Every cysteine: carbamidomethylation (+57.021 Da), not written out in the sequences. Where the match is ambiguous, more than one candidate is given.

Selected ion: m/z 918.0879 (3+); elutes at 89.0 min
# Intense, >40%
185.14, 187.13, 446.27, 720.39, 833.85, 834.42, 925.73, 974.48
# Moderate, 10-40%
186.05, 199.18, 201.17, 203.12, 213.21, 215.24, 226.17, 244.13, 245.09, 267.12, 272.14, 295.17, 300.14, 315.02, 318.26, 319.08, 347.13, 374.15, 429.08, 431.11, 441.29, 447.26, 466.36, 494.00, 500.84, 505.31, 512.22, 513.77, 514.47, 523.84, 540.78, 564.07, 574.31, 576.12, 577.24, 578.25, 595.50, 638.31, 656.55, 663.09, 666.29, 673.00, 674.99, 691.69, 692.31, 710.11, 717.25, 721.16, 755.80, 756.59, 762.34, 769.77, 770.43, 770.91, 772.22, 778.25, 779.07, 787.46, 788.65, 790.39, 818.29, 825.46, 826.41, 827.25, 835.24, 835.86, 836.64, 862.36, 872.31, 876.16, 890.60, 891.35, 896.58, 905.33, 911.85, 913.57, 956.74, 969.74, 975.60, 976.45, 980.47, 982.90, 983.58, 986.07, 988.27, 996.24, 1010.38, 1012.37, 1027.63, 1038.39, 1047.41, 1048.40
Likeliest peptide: VLSDDEEDVDFDIIHNAN(deam)DTFTVK
Conf.: 95%
Could also be: none
Modified residues: deamidation on N18
Formula: C119H178N28O47
Intensity explained: 23%
Cleavages seen: 12 of 23
Protein: Filamin-B (Flnb, Q80X90)
Residues: 787-810
Species: Mus musculus
Matched peaks: 347.13: y(3); 595.50: y(5); 710.11: y(6); 825.46: y(7); 896.58: y(8); 1010.38: y(9); 876.16: y(15)^2+; 925.73: y(16)^2+; 982.90: y(17)^2+; 1047.41: y(18)^2+; 213.21: b(2); 300.14: b(3); 512.22: b(5)-H2O; 185.14: a(2); 272.14: a(3)

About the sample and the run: The sample was taken from Mus musculus. The sample: material: oncogene-expressing (E1A, HRas G12V) mouse embryonic fibroblasts; genotype: Rnf144b knockdown (shRNA); medium: DMEM with 10% FBS. Enzyme used for proteolysis: trypsin. Instrument = Orbitrap Eclipse; fragmentation = HCD. Expect fragment mass errors of up to 0.5 m/z.